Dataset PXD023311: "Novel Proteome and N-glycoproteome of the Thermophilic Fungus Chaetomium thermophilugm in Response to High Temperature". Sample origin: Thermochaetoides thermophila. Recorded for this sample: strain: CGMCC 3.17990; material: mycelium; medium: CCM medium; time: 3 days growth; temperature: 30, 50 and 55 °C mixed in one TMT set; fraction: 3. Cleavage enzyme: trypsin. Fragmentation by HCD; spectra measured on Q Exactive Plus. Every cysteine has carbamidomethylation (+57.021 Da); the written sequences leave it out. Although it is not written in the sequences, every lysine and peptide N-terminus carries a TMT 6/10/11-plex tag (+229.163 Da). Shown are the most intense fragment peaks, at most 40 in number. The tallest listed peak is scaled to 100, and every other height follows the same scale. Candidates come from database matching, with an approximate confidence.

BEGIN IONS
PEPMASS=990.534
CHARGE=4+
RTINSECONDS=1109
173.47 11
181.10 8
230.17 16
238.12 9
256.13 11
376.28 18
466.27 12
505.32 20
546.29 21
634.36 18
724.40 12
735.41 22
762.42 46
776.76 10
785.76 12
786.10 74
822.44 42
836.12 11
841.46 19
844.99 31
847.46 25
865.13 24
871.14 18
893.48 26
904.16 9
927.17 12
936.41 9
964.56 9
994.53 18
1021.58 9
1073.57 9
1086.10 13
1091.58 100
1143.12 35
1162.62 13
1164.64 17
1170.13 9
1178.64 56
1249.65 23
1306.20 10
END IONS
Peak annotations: 376.28 y1; 505.32 y2; 634.36 y3; 735.41 y4; 822.44 y5; 893.48 y6; 994.53 y7; 1091.58 y8; 546.29 y8^2+; 1162.62 y9; 1249.65 y10; 466.27 b4^2+; 844.99 b9^2+; 964.56 b12^2+; 1021.58 b13^2+; 1086.10 b14^2+; 724.40 b14^3+; 1143.12 b15^2+; 762.42 b15^3+; 1178.64 b16^2+; 786.10 b16^3+; 847.46 b18^3+; 1306.20 b19^2+; 871.14 b19^3+; 904.16 b20^3+; 1073.57 y8-18; 1170.13 b16-17^2+; 238.12 internal APS-18; 256.13 internal APS; 230.17 cleaved tag
Sequence: DNKDTVAEKPAANENAPSAVSAPTASTEEK (confidence 99%)
Species: Chaetomium thermophilum